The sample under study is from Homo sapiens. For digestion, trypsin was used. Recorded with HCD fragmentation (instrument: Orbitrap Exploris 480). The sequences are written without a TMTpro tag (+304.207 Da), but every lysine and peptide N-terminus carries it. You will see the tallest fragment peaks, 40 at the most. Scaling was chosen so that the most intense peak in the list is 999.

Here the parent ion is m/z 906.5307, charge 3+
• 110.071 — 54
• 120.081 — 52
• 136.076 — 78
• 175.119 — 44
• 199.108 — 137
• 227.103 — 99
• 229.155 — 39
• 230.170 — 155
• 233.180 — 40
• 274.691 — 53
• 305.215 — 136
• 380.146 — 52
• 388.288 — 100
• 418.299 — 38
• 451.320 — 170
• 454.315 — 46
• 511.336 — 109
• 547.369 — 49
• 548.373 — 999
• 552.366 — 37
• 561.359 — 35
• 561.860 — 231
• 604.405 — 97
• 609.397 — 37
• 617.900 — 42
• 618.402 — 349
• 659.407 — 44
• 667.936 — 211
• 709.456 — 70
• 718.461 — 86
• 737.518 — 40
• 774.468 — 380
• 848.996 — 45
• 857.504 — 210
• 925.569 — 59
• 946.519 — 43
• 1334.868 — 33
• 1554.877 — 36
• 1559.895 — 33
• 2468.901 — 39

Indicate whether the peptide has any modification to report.
No modification to report.

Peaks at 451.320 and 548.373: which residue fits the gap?
The residue mass of proline (P) is 97.053, which matches the gap of 97.053.

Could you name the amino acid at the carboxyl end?
Lysine, i.e. K.

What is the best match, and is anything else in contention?
KGINTLVTYDMVPEPK [99%]

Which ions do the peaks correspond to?
y1 = 451.320; y2 = 548.373; y2 2+ = 274.691; y4 = 774.468; b1 = 737.518; b3 2+ = 454.315; b4 2+ = 511.336; b5 2+ = 561.860; b6 2+ = 618.402; b7 = 1334.868; b7 2+ = 667.936; b8 2+ = 718.461; b10 2+ = 857.504; y3-H2O = 659.407; b6-H2O 2+ = 609.397; b8-H2O 2+ = 709.456; b10-NH3 2+ = 848.996; internal PE-CO = 199.108; internal PE = 227.103; internal TYD = 380.146; immonium Y = 136.076; tag ion = 305.215

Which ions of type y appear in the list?
y1, y2 and y4.